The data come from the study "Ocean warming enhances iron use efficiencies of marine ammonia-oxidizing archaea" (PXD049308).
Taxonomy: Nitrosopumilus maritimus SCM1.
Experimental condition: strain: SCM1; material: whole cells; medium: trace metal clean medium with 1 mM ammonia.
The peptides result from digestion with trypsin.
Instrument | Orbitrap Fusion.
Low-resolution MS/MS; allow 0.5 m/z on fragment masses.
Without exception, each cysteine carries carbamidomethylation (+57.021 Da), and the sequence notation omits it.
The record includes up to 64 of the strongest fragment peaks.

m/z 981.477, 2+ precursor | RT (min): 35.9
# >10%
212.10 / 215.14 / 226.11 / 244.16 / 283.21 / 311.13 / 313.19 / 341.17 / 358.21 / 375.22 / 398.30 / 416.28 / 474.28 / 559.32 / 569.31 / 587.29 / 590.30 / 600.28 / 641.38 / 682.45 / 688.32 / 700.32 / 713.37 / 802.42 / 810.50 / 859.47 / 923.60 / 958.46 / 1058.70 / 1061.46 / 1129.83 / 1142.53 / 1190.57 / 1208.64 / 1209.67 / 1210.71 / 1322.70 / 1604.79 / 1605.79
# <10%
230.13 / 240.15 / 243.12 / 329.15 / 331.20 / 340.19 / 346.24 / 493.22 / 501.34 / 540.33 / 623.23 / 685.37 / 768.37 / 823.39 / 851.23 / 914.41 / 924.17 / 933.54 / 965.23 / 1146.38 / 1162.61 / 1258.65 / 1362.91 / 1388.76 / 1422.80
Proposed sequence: ADYIHLDVMDGQFVPNK, probability 0.90
Mods: none; Monoisotopic mass: 1960.9353 Da; Intensity explained: 18%; From protein: Ribulose-phosphate 3-epimerase (Nmar_0299, A9A411); Stretches of unproven order: A1-H5, D7-V14, P15-K17
Fragment ions: y3 358.21, y2-NH3 244.16, y5-NH3 or b10++ 587.29, y3-NH3 341.17, b5 600.28, b14 1604.79, b6 713.37, b7-H2O 810.50, y12 1362.91, y3-H2O 340.19, y2-H2O 243.12, a6 685.37